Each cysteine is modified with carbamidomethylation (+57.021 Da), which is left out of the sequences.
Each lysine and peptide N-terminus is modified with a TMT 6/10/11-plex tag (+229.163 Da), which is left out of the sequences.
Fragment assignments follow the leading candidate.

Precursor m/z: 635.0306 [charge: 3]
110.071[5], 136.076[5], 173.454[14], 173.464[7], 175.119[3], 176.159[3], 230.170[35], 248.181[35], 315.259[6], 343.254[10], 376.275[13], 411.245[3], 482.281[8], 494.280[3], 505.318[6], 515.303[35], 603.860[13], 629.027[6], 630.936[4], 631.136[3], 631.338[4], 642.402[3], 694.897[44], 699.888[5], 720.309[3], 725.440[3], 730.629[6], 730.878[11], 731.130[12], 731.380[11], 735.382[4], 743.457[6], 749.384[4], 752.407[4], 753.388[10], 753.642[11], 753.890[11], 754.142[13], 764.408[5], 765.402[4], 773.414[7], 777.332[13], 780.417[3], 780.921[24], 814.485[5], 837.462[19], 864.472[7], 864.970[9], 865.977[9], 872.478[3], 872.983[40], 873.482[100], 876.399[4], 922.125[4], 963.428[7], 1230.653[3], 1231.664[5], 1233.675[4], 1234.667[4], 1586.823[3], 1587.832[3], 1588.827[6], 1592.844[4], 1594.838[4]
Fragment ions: y7(2+) at 694.897, tag ion at 230.170, b3 at 515.303, y9(2+) at 780.921, y1 at 376.275, b1 at 343.254, a1 at 315.259, precursor-H2O(3+) at 629.027, y2 at 505.318, b8(2+) at 699.888, immonium Y at 136.076, b9(2+) at 764.408, b5 at 765.402, y8(2+) at 752.407
Best match: IGN[+0.9840]SYFKEEK - 99%
Modified residues: deamidation on N3; Chemical formula: C79[13C]12H142N15[15N]3O25; Calculated mass: 1902.0707 Da; Precursor error: -0.4 ppm; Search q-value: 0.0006; Order taken from the database: S4-Y5, F6-E8

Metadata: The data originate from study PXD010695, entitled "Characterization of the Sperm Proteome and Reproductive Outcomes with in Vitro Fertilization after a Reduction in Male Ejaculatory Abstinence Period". The sample was obtained from Homo sapiens. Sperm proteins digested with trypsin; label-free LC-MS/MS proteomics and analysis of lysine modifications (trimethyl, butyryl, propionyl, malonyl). The sample: material: sperm from semen; clinical group: normal. Proteolysis was carried out with trypsin. Instrument used: Orbitrap Fusion. Fragmentation used: HCD.